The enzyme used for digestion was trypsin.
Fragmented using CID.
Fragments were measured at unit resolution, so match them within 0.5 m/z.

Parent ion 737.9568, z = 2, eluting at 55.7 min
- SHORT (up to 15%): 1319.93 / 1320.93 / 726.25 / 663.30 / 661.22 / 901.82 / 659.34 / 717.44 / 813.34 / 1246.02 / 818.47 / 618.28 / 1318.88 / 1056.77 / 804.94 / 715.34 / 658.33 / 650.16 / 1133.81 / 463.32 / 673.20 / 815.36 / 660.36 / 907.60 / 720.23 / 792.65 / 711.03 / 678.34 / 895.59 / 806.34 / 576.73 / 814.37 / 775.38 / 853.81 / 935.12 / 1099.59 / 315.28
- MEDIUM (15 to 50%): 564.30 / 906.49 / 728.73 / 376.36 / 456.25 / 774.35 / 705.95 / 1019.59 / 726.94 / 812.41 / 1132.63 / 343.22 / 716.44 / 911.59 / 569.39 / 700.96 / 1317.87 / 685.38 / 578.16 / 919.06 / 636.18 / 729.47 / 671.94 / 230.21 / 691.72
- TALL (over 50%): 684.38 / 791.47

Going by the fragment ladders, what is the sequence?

The neutral mass calculated from the precursor m/z 737.9568 and charge 2+ is 1473.899 Da.

y series from the C-terminal end, starting value H2O + H+ (19.018):
y1 376.36: +357.34 = K(+229.16)
y3 564.30: +187.94 = a gap that could be G + M, or S + T
y4 663.30: +99.00 = V
y5 791.47: +128.17 = Q
y6 906.49: +115.02 = D
y7 1019.59: +113.10 = L/I
y8 1132.63: +113.04 = L/I
Subtracting the last y ion from MH+: 342.28 = L/I with the terminal +229.16

b series, N-terminal end first, starting from the mass of a proton (1.007):
b1 343.22: +342.21 = L/I with the terminal +229.16
b2 456.25: +113.03 = L/I
b3 569.39: +113.14 = L/I
b4 684.38: +114.99 = D
b5 812.41: +128.03 = Q
b6 911.59: +99.18 = V
b8 1099.59: +188.00 = a gap that could be G + M, or S + T
Final b -> MH+ less water: 357.31 = K(+229.16)

Together the steps give [TMT6plex]-LLLDQV[188.00 Da]K[TMT6plex], with each open stretch written as its mass. Each L may be isoleucine.

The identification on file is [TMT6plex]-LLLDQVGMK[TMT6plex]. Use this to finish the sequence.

188.00 Da is GM, whose residues add up to 188.062.
Its calculated mass is 1473.899 Da, and the precursor gives 1473.899.

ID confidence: 99%
Labelled peaks:
mz,ion
684.38,b(4)
791.47,y(5)
564.30,y(3)
906.49,y(6)
728.73,parent-H2O^2
376.36,y(1)
456.25,b(2)
1019.59,y(7)
812.41,b(5)
1132.63,y(8)
343.22,b(1)
911.59,b(6)
569.39,b(3)
685.38,b(4)+i
663.30,y(4)
813.34,b(5)+i
1133.81,y(8)+i
907.60,y(6)+i
792.65,y(5)+i
1099.59,b(8)
315.28,a(1)